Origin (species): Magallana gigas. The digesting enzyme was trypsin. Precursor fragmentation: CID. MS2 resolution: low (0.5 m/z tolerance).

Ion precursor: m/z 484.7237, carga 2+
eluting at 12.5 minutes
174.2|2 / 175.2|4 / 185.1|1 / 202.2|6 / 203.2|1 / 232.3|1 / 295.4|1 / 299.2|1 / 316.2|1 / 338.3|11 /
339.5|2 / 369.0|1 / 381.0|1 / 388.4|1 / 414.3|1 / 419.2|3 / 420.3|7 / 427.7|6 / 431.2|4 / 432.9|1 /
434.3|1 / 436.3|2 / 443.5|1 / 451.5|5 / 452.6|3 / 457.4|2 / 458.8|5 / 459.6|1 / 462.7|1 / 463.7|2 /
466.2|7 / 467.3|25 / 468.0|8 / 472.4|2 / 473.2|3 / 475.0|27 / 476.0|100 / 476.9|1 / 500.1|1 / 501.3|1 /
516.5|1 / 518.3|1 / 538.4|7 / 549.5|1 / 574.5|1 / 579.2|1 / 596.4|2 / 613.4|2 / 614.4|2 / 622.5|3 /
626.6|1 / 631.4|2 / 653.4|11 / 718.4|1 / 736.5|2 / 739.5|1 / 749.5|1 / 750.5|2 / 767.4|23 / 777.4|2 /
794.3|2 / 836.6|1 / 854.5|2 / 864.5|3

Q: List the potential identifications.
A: NSNDSIYR
How sure: 0.99

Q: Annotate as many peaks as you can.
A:
y1 175.2
b2 202.2
y2 338.3
y7²⁺ 427.7
b4 431.2
y3 451.5
p-H2O²⁺ 476.0
y4 538.4
y5 653.4
y6 767.4
y7 854.5